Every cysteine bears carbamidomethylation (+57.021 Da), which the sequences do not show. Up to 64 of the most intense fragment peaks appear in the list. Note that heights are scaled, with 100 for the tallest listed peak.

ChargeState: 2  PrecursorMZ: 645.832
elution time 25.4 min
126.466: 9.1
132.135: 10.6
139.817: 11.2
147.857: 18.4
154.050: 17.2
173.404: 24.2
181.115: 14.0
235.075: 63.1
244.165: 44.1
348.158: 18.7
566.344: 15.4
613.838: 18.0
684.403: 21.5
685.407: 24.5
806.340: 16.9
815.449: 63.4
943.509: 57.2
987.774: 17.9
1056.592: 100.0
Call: SM[+15.9949]LQMQAIQPK (99%)
Molecular formula: C54H95N15O17S2
Matched intensity: 68%
Backbone bonds with an ion: 6 of 10
Source protein: Membrane protein insertase YidC (yidC, A0A0D8FU09)
Residues: 54-64
Taxon: Ferrimicrobium acidiphilum
Observed mass: 1289.649 Da
Annotated peaks: 244.165 -> y2, 684.403 -> y6, 815.449 -> y7, 943.509 -> y8, 1056.592 -> y9, 235.075 -> b2, 348.158 -> b3, 806.340 -> b7

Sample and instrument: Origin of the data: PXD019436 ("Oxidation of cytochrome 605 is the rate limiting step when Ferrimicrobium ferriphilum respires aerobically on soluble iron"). The sample was taken from Ferrimicrobium acidiphilum DSM 19497. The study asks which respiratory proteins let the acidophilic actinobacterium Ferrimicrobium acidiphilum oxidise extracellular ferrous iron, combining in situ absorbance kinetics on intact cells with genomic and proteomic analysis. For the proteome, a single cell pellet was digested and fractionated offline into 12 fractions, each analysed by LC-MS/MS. Proteolysis was carried out with trypsin. Mass spectrometer: Orbitrap Fusion. Fragmentation method: HCD.